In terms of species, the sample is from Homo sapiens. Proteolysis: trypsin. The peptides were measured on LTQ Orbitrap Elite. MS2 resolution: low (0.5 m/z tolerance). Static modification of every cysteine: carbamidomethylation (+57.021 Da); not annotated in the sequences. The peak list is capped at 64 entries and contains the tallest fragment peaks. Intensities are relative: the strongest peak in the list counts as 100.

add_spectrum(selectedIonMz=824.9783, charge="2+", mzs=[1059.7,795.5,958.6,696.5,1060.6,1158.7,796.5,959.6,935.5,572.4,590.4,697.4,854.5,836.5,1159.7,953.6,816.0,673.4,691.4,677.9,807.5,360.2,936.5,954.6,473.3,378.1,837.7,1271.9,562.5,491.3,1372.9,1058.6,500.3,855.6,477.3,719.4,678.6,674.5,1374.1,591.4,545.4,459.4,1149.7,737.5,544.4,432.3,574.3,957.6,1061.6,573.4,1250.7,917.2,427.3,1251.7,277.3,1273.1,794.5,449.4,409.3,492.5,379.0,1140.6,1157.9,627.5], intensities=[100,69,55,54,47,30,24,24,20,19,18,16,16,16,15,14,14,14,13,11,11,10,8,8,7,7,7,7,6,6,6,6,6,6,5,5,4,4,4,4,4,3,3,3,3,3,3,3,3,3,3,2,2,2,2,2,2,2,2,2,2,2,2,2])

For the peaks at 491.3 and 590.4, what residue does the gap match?
The residue mass of valine (V) is 99.1, which matches the gap of 99.1.

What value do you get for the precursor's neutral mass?
Applying (m/z − 1.00728) × 2 yields 1647.942 Da.

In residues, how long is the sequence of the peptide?
Length: 14 residues.

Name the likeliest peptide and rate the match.
LYTLVTYVPVTTFK[+4.0251] (0.99)

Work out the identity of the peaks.
b2 at 277.3, b3-H2O at 360.2, b3 at 378.1, b3 13C at 379.0, b4-H2O at 473.3, b4 at 491.3, b4 13C at 492.5, y4 at 500.3, a5 at 562.5, b5-H2O at 572.4, b5 at 590.4, b5 13C at 591.4, b6-H2O at 673.4, b6-H2O 13C at 674.5, y12-H2O^2 at 677.9, b6 at 691.4, y6 at 696.5, y6 13C at 697.4, y7 at 795.5, y7 13C at 796.5, precursor-H2O^2 at 816.0, b7-H2O at 836.5, b7-H2O 13C at 837.7, b7 at 854.5, b7 13C at 855.6, b8-H2O at 935.5, b8-H2O 13C at 936.5, b8 at 953.6, b8 13C at 954.6, y8 at 958.6, y8 13C at 959.6, y9 at 1059.7, y9 13C at 1060.6, b10 at 1149.7, y10 at 1158.7, y10 13C at 1159.7, b11 at 1250.7, b11 13C at 1251.7, y11 at 1271.9, y11 13C at 1273.1, y12 at 1372.9

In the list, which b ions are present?
b2, b3, b4, b5, b6, b7, b8, b10 and b11.

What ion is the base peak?
m/z 1059.7 represents y9, namely the last 9 residues (TYVPVTTFK), charge 1+.

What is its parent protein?
Large ribosomal subunit protein eL31 (RPL31, P62899), residues 102 to 115.